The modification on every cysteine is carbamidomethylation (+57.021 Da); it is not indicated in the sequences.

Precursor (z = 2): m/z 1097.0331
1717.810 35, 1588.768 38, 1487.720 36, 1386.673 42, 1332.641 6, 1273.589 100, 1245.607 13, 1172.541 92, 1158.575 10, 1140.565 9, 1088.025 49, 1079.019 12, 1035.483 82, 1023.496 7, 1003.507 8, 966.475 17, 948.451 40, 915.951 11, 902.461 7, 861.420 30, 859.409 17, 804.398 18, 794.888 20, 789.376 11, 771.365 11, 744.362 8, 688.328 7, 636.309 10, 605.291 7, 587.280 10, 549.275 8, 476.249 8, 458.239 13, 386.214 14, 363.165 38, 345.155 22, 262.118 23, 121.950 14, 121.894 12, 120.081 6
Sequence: FNTIETTLTHSSGPASYGGPR (confidence 99%)
Mods: none
Elemental formula: C95H145N27O33
Theoretical neutral mass: 2192.0498 Da
Mass error: +0.8 ppm
Share of listed intensity explained: 95%
Bonds covered: 16 of 20
Annotated peaks:
386.214,y4
549.275,y5
636.309,y6
804.398,y8
861.420,y9
948.451,y10
1035.483,y11
1172.541,y12
1273.589,y13
1386.673,y14
1487.720,y15
744.362,y15^2+
1588.768,y16
794.888,y16^2+
1717.810,y17
859.409,y17^2+
915.951,y18^2+
966.475,y19^2+
1023.496,y20^2+
262.118,b2
363.165,b3
476.249,b4
605.291,b5
1158.575,b10
1245.607,b11
1332.641,b12
345.155,b3-18
458.239,b4-18
587.280,b5-18
688.328,b6-18
789.376,b7-18
902.461,b8-18
1003.507,b9-18
1140.565,b10-18
1088.025,parent-18^2+
120.081,imm. F

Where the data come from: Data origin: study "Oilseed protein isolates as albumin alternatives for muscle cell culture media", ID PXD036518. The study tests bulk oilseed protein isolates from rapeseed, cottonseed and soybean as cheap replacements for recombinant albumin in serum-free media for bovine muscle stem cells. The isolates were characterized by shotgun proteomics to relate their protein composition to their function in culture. Experimental condition: organism: Brassica napus; material: rapeseed protein isolate; extract: alkaline extraction, acid precipitation, soluble at pH 7.2, ultrafiltration 3 kDa. The enzyme used for digestion was trypsin. Instrument = Orbitrap Exploris 480; fragmentation = HCD.